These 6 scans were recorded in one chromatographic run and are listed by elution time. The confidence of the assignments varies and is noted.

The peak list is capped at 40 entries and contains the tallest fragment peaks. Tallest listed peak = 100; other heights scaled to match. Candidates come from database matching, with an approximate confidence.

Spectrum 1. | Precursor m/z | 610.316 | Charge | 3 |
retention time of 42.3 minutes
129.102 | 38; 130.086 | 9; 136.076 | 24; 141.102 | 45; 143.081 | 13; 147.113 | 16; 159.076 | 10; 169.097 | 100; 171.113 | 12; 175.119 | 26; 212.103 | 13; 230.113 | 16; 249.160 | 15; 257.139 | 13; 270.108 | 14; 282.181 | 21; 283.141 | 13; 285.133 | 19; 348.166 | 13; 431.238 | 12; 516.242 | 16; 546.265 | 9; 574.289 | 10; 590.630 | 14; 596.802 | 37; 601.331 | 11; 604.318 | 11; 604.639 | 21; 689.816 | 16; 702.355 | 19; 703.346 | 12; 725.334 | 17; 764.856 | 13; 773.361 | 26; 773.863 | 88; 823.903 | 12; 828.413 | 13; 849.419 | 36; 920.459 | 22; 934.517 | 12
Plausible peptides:
1. (+26)-RLQSIGTENTEENRR, very low
Measured neutral mass: 1827.926 Da
Fragment annotation:
y1 175.119
precursor-18^3 604.318
precursor-17^3 604.639
y5 703.346
y14^2 823.903

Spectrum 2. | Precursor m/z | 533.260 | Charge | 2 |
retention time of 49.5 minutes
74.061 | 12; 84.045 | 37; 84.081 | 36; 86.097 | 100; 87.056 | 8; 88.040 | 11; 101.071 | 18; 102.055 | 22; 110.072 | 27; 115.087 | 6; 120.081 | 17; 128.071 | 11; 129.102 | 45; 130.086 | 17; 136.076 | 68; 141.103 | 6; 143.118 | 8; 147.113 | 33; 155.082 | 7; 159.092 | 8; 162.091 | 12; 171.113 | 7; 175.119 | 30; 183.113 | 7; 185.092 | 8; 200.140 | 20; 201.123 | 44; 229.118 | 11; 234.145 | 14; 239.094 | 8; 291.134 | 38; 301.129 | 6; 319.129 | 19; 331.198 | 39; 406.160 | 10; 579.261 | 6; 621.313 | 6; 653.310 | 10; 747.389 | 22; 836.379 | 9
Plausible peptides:
1. (+26)-YESLTDPSK, high
Modifications: an acetaldehyde adduct on the N-terminus; Matched intensity: 72%; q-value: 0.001; Measured neutral mass: 1064.505 Da; Stretches of unproven order: Y1-E2, L4-D6
Fragment annotation:
immonium T 74.061
immonium E-18 84.045
immonium K-17 84.081
immonium L/I 86.097
immonium D 88.040
immonium E 102.055
y1-18 129.102
y1-17 130.086
immonium Y 136.076
y1 147.113
a1 162.091
internal SL-18 183.113
internal PS 185.092
internal SL 201.123
y2 234.145
a2 291.134
b2 319.129
y3 331.198
b3 406.160
y7 747.389

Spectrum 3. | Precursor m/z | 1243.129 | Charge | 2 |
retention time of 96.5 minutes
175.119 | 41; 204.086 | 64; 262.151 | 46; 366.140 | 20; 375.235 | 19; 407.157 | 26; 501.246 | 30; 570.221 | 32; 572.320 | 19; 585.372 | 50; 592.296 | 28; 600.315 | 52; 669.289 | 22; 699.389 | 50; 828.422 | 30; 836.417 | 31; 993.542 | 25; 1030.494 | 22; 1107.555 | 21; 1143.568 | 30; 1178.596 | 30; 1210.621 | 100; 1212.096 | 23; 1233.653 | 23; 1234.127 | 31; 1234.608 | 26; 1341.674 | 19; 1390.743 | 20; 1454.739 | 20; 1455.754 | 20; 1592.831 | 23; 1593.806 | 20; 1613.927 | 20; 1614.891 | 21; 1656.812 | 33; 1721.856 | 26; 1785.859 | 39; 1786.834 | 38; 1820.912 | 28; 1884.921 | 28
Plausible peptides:
1. KGWEVVESDLYAM(ox)NFNPIISR isolated at M+1, very high
Modifications: oxidation on M13; Matched intensity: 62%; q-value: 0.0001; Measured neutral mass: 2484.243 Da (M+1 peak); Stretches of unproven order: K1-E4, S8-D9, M13-N16, P17-I18
Fragment annotation:
y1 175.119
y2 262.151
y3 375.235
b4 501.246
a5 572.320
y5 585.372
b5 600.315
b6 699.389
b7 828.422
b9 1030.494
y9 1107.555
b10 1143.568
y10 1178.596
precursor-64^2 1210.621
y11 1341.674
y12-64 1390.743
y12 1454.739
y12 isotope 1455.754
y14 1656.812
y15-64 1721.856
y15 1785.859
y16-64 1820.912
y16 1884.921

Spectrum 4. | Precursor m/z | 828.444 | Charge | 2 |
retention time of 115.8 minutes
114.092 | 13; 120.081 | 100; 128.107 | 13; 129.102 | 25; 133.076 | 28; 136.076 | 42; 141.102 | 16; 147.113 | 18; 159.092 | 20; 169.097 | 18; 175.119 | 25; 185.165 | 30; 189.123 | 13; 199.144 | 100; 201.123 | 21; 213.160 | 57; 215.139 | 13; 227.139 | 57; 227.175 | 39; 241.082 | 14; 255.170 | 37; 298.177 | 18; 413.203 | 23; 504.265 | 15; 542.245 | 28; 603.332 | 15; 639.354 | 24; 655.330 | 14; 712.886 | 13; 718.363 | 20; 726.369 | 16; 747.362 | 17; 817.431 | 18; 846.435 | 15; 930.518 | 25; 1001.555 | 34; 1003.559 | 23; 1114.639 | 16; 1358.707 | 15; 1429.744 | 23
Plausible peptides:
1. (+26)-SLADELALVDVLEDK, moderate
Measured neutral mass: 1654.873 Da
Fragment annotation:
y1-18 129.102
y1 147.113
internal LV-28 185.165
a2 199.144
internal LV 213.160
b2 227.139
b3 298.177
b4 413.203
y4 504.265
b5 542.245
y5 603.332
b6 655.330
y6 718.363
b7 726.369
y7 817.431
y8 930.518
y9 1001.555
y10 1114.639
y12 1358.707
y13 1429.744

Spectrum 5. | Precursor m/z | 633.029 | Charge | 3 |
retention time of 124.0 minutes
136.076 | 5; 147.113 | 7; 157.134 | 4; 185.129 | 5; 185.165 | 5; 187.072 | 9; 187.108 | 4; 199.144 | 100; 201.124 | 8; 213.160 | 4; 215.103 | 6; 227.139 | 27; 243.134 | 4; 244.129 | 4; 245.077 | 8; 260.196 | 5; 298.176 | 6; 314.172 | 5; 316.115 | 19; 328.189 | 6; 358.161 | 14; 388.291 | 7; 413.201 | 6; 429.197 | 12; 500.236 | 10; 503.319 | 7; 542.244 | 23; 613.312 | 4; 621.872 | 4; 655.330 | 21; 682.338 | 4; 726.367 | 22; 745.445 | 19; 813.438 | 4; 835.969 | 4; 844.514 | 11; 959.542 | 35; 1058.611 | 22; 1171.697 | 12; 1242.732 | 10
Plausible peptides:
1. (+26)-SLADELALVDVLEDKLK, high
Modifications: an acetaldehyde adduct on the N-terminus; Matched intensity: 93%; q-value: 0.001; Measured neutral mass: 1896.065 Da; Stretches of unproven order: S1-L2, L12-E13
Fragment annotation:
y1 147.113
internal LA-28 157.134
internal LA 185.129
internal LV-28 185.165
internal AD 187.072
internal VD-28 187.108
a2 199.144
internal LV 213.160
internal VD 215.103
b2 227.139
internal EL 243.134
internal DK 244.129
internal DE 245.077
y2 260.196
b3 298.176
internal ELA 314.172
internal ADE 316.115
internal LVD 328.189
internal DEL 358.161
y3 388.291
b4 413.201
internal LADE 429.197
y4 503.319
b5 542.244
y11^2 621.872
b6 655.330
b7 726.367
y6 745.445
y15^2 835.969
y7 844.514
y8 959.542
y9 1058.611
y10 1171.697
y11 1242.732

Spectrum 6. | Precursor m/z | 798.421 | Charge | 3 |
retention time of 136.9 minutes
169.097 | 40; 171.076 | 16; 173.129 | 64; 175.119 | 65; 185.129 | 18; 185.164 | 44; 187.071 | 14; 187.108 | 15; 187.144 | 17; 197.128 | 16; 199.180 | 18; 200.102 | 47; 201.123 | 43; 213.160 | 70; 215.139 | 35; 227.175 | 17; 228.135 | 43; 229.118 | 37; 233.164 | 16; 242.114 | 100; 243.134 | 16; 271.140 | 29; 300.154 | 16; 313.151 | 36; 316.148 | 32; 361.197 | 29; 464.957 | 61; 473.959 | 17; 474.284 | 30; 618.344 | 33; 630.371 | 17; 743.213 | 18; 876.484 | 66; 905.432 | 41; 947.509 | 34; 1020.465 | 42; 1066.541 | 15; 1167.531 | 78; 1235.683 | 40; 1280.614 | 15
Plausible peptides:
1. (ac)-AGAAPYVQAFDSLLAGPVAEYLK, low
Measured neutral mass: 2392.241 Da
Fragment annotation:
b2 171.076
b3 242.114
b4 313.151
y8 876.484
y9 947.509

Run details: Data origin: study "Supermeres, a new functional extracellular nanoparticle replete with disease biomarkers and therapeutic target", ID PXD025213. Sample species: Homo sapiens. Extracellular nanoparticles (small extracellular vesicles, non-vesicular fractions, exomeres and supermeres) were isolated from DiFi colorectal cancer cells by sequential ultracentrifugation and iodixanol gradients. Their proteomes were compared by LC-MS/MS to define the protein content of supermeres. Proteins were digested with trypsin. Fragmentation was carried out by HCD, with Q Exactive Plus as the instrument.